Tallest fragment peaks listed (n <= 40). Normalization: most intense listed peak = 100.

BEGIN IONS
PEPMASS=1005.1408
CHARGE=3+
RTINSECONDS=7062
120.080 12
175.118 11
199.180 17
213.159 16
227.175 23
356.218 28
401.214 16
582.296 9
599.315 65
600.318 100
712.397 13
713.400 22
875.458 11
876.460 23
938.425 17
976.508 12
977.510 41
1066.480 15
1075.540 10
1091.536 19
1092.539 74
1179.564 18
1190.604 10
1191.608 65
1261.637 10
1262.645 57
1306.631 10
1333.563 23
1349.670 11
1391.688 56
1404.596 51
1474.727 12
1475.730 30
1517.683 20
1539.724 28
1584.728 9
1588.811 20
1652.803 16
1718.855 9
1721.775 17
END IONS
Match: C[Carbamidomethyl]LDAHQ[Ammonia-loss]RPEDQALFGIIQGGEYEDLR
Match probability: 25%
Alternatives: C[Carbamidomethyl]LDAHQRPEDQ[Ammonia-loss]ALFGIIQGGEYEDLR 15%; none of these 60%
Fragment ions under the best match: 175.118 [y1] | 938.425 [y8] | 1066.480 [y9] | 1179.564 [y10] | 1349.670 [y12] | 1333.563 [b11] | 1404.596 [b12] | 1517.683 [b13] | 1721.775 [b15] | 120.080 [imm(F)]

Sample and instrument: Sample from Staphylococcus aureus. Protease used: trypsin. Spectra were acquired on Orbitrap Fusion Lumos.